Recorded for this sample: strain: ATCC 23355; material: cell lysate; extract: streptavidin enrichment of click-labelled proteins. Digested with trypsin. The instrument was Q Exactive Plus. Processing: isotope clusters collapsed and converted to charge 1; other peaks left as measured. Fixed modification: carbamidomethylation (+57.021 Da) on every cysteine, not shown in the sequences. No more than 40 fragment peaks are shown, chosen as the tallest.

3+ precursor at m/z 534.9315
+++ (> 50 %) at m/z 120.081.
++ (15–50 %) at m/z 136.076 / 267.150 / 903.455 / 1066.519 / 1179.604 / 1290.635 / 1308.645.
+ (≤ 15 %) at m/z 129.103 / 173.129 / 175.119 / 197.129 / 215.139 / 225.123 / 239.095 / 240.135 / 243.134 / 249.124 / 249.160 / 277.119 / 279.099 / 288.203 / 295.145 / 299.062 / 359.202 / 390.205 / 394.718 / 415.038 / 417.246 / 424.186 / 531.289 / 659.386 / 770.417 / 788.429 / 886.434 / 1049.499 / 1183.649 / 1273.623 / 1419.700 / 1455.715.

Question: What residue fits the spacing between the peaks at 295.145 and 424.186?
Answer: The observed gap, 129.041, agrees with the residue mass of glutamate (E), 129.043.

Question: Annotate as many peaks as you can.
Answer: y1 +R (175.119), y2 +L (288.203), y3 +E (417.246), y4 +N (531.289), y5 +K (659.386), y6 +E (788.429), y6++ (394.718), y7 +D (903.455), y8 +Y (1066.519), y9 +L (1179.604), y10 +E (1308.645), y11 +F (1455.715), b2 +FF (295.145), b3 +E (424.186), y6-H2O (770.417), y7-NH3 (886.434), y8-NH3 (1049.499), y10-H2O (1290.635), a2 (267.150), EL-CO internal (215.139), EL-H2O internal (225.123), EL internal (243.134), FE-CO internal (249.124), FE internal (277.119), YD internal (279.099), FEL internal (390.205), imm(F) (120.081), imm(Y) (136.076)

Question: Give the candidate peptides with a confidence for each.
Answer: FFELYDEKNELR
ID confidence: 99%

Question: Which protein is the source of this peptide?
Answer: oligopeptidase A (prlC, A0AA42R2B4), residues 393 to 404 (other genes whose proteins hold it: 7).

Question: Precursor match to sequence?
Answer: Calculated m/z: 534.9315; error: +0.1 ppm.

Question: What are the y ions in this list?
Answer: y1, y2, y3, y4, y5, y6, y7, y8, y9, y10 and y11.